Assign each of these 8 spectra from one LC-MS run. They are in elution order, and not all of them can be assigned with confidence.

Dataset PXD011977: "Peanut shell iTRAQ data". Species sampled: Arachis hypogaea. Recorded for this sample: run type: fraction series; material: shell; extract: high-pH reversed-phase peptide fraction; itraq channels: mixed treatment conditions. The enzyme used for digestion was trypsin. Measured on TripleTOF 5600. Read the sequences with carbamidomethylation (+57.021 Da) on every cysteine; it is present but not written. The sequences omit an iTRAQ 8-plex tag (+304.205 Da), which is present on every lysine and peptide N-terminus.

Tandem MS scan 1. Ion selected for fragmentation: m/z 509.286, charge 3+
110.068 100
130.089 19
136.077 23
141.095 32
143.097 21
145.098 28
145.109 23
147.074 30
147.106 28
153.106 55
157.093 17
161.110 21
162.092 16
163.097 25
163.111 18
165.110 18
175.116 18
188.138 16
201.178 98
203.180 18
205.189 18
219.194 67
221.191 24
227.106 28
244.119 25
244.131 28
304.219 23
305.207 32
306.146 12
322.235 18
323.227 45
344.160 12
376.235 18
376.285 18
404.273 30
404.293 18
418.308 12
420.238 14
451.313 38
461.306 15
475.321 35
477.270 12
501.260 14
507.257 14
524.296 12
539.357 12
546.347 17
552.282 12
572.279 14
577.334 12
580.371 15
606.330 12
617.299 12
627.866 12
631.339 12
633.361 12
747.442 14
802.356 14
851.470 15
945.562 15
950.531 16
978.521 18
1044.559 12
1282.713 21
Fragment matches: 147.07 y1, 244.13 y2, 552.28 y5, 404.27 b1, 475.32 b2, 546.35 b3, 1282.71 b10, 227.11 y2-NH3, 633.36 b10-NH3²⁺, 376.29 a1
Interpretation: VAAANSRPPNPQ, probability 95%

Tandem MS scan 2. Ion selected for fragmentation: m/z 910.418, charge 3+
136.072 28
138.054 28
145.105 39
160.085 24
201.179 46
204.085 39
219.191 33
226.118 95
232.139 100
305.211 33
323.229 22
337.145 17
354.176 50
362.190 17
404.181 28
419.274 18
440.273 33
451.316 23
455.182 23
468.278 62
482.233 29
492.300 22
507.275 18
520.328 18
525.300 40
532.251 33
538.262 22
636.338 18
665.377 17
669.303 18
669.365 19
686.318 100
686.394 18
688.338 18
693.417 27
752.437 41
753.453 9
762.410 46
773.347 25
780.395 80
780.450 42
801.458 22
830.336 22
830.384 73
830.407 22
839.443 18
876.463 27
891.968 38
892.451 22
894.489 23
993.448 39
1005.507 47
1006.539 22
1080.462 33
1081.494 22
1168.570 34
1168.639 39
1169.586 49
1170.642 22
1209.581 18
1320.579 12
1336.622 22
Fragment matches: 232.14 y2, 532.25 y5, 686.32 y7, 773.35 y8, 830.38 y9, 993.45 y10, 1080.46 y11, 468.28 b1, 525.30 b2, 669.30 y7-NH3, 762.41 b5-H2O, 440.27 a1, 226.12 int. GPA, 354.18 int. PQQ, 305.21 intact tag
Interpretation: YGPASPQYPQQQSYGSPGQGDGR, probability 90%

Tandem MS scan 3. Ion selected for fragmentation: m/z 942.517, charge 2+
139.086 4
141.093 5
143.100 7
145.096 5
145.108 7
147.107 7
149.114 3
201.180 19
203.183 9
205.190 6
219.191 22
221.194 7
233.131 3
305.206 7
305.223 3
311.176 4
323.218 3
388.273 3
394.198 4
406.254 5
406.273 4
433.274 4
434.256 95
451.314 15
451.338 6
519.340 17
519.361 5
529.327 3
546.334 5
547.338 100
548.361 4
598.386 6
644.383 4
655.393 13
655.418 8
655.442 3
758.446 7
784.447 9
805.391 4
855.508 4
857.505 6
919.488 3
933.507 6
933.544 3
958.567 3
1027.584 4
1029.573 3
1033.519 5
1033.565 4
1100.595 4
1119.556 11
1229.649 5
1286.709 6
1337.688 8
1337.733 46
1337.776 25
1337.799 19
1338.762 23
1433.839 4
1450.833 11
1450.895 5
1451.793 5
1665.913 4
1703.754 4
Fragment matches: 451.31 y1, 598.39 y2, 655.42 y3, 784.45 y4, 1027.58 y7, 1337.73 y11, 1450.83 y12, 434.26 b1, 547.34 b2, 644.38 b3, 758.45 b5, 857.51 b6, 958.57 b7, 1029.57 b8, 1229.65 b10, 1286.71 b11, 529.33 b2-H2O, 406.25 a1, 519.34 a2, 933.54 p-H2O²⁺
Interpretation: EIPGGVTAAEGFK, probability 99%

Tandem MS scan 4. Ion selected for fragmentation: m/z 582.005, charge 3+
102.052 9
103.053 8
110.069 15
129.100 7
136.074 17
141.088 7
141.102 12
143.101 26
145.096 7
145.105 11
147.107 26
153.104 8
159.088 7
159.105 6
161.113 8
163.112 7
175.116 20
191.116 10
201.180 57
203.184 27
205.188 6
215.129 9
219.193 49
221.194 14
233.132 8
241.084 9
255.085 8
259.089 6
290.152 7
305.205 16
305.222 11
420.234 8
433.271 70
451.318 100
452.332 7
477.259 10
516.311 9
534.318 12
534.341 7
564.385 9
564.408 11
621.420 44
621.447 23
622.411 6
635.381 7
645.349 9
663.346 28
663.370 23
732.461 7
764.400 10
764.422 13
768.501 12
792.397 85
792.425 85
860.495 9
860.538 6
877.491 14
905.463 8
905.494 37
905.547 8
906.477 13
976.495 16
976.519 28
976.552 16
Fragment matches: 451.32 y1, 564.41 y2, 621.42 y3, 768.50 y4, 433.27 b1, 534.32 b2, 663.37 b3, 792.40 b4, 905.49 b5, 976.52 b6, 516.31 b2-H2O, 645.35 b3-H2O, 877.49 a5
Interpretation: QTEELAFGLK, probability 99%

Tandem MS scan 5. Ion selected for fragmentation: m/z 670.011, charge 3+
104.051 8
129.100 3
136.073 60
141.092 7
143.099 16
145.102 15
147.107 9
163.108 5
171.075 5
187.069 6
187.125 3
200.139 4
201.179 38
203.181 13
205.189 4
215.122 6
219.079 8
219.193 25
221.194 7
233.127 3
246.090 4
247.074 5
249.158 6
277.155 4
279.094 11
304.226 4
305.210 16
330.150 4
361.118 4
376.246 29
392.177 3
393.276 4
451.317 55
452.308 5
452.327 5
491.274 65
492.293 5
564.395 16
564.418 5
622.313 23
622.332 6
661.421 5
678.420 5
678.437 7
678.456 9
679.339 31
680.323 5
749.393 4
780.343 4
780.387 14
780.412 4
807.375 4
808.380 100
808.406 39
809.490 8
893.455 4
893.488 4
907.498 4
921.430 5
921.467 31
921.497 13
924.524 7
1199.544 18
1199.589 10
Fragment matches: 451.32 y1, 564.40 y2, 678.44 y3, 809.49 y4, 924.52 y5, 376.25 b1, 491.27 b2, 622.31 b3, 679.34 b4, 808.38 b5, 921.47 b6, 1199.54 b8, 661.42 y3-NH3, 907.50 y5-NH3, 780.39 a5, 187.07 int. GE, 219.08 int. DM-CO, 246.09 int. MN, 247.07 int. DM, 249.16 int. LY-CO, 277.16 int. LY, 279.09 int. YD, 361.12 int. DMN, 392.18 int. LYD, 104.05 M immonium, 136.07 Y immonium, 305.21 intact tag
Interpretation: ADMGELYDMNLK, probability 99%

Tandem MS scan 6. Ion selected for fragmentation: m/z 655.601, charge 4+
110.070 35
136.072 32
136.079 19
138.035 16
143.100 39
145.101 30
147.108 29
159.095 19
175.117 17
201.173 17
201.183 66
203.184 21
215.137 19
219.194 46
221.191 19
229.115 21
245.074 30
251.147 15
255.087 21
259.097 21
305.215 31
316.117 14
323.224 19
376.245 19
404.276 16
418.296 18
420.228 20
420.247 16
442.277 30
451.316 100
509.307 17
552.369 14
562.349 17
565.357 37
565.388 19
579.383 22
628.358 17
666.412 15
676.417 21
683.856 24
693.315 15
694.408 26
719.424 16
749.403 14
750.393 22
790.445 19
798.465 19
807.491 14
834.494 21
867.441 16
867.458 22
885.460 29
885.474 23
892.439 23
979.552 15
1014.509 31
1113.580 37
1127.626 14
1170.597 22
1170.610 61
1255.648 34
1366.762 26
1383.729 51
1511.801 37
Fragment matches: 451.32 y1, 565.36 y2, 694.41 y3, 807.49 y4, 442.28 b1, 885.47 b5, 1113.58 b7, 1170.61 b8, 749.40 b11²⁺, 867.46 b5-H2O, 683.86 b10-H2O²⁺, 110.07 H immonium, 305.22 intact tag
Interpretation: HLENSLDGLTIDEALENK, probability 99%

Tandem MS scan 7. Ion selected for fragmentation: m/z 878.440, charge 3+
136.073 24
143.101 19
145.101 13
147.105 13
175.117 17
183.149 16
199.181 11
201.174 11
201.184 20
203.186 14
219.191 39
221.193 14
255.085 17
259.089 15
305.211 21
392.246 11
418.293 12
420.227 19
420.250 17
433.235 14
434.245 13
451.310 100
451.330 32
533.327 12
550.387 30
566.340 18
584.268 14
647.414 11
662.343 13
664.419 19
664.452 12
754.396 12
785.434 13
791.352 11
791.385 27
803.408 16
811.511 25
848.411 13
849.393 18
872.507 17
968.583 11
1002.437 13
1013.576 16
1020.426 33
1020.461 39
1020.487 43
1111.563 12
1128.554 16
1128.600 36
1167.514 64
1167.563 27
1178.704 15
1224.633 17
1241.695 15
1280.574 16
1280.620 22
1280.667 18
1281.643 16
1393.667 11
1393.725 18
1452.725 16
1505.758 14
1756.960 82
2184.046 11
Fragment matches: 451.31 y1, 550.39 y2, 664.42 y3, 811.51 y4, 1013.58 y6, 1128.60 y7, 662.34 b4, 791.39 b5, 848.41 b6, 647.41 y3-NH3, 1111.56 y7-NH3, 1224.63 y8-NH3, 1002.44 b8-NH3, 392.25 a1, 305.21 intact tag
Interpretation: DGNAEGNGFLLLDSDFNVK, probability 99%

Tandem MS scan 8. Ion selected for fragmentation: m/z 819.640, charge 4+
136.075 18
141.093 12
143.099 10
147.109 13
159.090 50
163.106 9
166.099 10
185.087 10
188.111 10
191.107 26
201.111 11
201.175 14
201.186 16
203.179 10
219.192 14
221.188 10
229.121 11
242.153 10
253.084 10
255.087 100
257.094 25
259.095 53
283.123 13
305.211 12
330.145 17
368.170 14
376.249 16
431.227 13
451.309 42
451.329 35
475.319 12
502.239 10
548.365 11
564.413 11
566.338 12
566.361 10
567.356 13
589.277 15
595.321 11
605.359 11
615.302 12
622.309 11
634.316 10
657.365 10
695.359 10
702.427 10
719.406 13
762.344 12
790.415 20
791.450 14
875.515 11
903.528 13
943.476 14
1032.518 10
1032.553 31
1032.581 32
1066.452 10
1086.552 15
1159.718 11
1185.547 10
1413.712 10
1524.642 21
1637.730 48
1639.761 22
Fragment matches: 566.34 y2, 376.25 b1, 475.32 b2, 790.42 b5, 1032.55 b7, 159.09 W immonium, 305.21 intact tag
Interpretation: AVEDAIEWLEGNQMAEVDEFEDK, probability 60%; else another sequence or form, probability 40%